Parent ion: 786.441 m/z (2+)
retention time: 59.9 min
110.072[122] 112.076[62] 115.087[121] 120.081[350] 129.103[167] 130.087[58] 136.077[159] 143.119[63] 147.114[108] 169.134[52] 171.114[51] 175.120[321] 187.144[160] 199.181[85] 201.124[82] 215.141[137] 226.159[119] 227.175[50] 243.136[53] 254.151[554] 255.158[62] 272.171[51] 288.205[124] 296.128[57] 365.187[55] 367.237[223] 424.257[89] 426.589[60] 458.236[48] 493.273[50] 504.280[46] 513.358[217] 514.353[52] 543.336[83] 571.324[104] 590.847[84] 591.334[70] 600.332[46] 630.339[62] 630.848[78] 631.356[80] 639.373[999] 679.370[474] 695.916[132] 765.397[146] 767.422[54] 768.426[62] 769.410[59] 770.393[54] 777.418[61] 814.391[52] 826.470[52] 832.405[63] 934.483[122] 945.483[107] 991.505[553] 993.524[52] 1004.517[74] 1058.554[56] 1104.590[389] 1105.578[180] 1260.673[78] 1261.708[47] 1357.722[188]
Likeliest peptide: LTPK[+27.9949]IGFPWSEIR [fairly high]
Formula: C75H114N18O19 | Backbone bonds with an ion: 8 of 12 | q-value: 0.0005 | Neutral mass: 1570.867 Da | Residues the ladder does not order: L1-T2, F7-W9, S10-E11
Peaks accounted for: {"immonium F": 120.081, "y1": 175.120, "a2": 187.144, "b2": 215.141, "y2": 288.205, "PK[+27.9949]I internal": 367.237, "PK[+27.9949]IG internal": 424.257, "y4": 504.280, "PK[+27.9949]IGF internal": 571.324, "y10++": 630.848, "y11++": 679.370, "b7-NH3": 768.426, "y6-H2O": 769.410, "y6-NH3": 770.393, "y7": 934.483, "y8": 991.505, "y9": 1104.590, "y10": 1260.673, "y11": 1357.722}

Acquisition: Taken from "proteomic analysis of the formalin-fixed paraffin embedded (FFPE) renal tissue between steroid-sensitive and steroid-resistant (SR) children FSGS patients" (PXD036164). This one is from Homo sapiens. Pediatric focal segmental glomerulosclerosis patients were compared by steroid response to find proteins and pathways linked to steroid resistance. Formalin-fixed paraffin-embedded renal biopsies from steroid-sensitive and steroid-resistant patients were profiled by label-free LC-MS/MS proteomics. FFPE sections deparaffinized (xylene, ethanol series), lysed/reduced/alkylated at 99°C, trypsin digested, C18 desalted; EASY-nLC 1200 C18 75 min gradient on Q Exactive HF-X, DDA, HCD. Recorded for this sample: material: kidney biopsy, formalin-fixed paraffin-embedded; clinical group: focal segmental glomerulosclerosis (children). Cleavage enzyme: trypsin. Which fragmentation method? HCD.